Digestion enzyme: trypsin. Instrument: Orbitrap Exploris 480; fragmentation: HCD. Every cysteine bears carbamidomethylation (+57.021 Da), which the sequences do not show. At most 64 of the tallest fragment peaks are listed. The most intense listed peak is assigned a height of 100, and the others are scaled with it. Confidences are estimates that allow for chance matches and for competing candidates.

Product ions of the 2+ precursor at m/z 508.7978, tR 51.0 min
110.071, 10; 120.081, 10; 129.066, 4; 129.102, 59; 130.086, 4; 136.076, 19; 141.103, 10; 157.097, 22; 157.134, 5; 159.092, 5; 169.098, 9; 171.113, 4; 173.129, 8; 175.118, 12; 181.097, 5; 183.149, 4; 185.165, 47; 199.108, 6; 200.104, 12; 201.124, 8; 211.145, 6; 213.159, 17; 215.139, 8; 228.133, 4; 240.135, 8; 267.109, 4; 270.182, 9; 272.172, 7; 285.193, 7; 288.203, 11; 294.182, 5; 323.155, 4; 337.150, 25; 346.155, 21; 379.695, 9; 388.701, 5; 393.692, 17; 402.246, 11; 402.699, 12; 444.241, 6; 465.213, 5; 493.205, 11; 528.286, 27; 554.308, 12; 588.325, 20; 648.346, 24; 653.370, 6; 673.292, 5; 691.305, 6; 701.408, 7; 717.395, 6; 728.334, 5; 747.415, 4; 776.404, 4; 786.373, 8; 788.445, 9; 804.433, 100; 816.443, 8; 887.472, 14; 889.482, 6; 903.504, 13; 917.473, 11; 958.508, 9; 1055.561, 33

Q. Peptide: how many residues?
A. 9 residues in total.

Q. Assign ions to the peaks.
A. 175.12 -> y1 | 648.35 -> y5 | 747.42 -> y6 | 804.43 -> y7 | 903.50 -> y8 | 213.16 -> b2 | 270.18 -> b3 | 185.17 -> a2 | 159.09 -> immonium W

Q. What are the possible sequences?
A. IVGVSTVWR - 99%

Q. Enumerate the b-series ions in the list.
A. b2 and b3.

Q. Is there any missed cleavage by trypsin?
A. None present.